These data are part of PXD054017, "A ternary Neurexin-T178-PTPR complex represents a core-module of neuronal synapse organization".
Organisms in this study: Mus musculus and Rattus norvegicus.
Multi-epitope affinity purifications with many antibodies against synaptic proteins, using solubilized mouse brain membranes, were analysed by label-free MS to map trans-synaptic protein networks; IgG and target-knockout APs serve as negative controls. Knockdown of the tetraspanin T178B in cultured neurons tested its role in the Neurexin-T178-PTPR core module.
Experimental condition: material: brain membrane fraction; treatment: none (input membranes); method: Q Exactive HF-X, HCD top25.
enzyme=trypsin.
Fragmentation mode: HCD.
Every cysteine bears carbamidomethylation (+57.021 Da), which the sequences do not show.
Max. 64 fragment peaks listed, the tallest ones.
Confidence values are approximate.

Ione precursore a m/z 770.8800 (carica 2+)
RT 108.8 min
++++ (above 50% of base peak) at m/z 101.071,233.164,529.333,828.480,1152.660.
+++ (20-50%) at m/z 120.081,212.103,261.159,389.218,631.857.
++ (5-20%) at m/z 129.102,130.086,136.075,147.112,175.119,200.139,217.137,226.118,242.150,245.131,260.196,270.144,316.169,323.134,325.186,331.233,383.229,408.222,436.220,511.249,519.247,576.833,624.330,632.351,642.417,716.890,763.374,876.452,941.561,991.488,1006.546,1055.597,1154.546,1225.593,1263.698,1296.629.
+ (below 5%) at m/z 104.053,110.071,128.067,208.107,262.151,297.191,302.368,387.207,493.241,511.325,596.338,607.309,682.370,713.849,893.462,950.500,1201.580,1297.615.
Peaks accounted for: y1 +R 175.12, y2 +S 262.15, y4 +QE 519.25, y6 +MI 763.37, y7 +L 876.45, y8 +D 991.49, y9 +Y 1154.55, y10 +A 1225.59, y11 +A 1296.63, b2 +ML 245.13, b3 +A 316.17, b4 +A 387.21, a2 217.14, immonium Q 101.07, immonium M 104.05, immonium Y 136.08, y11 13C 1297.62
First choice: MLAAYDLMIQESR (high)
Mods: none; Calculated monoisotopic mass: 1539.7425 Da; Share of listed intensity explained: 22%; Backbone bonds with an ion: 9 of 12; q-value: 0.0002; Observed mass: 1539.745 Da